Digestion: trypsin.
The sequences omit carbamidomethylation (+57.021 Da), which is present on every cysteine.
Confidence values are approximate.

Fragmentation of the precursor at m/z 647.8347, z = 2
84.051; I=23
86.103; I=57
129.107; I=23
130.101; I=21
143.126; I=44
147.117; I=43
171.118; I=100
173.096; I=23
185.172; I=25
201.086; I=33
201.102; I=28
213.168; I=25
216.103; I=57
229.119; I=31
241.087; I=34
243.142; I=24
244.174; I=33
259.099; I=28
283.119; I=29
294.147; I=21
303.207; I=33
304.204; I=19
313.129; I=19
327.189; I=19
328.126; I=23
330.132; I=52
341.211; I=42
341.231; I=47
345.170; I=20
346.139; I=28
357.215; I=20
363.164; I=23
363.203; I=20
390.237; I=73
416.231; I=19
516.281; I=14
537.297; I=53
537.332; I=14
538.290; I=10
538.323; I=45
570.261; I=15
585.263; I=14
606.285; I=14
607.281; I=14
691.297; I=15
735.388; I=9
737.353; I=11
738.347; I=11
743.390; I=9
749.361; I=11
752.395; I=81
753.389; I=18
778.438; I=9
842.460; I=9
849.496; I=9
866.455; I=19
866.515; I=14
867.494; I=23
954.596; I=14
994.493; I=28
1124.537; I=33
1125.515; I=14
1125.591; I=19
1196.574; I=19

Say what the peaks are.
147.117: y1 +K | 303.207: y3 +GV | 390.237: y4 +S | 537.297: y5 +F | 753.389: y7 +SE | 866.455: y8 +L | 1124.537: y10 +EE | 171.118: b2 +VA | 129.107: y1-18 | 735.388: y7-18 | 330.132: int(AEE)

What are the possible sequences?
VAEELSEFSGVK
P(correct): 0.98

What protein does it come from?
Fumarate hydratase class II (fumA, Q9RNG1, Helicobacter pylori), residues 245 to 256; number of other genes with the same peptide: 1.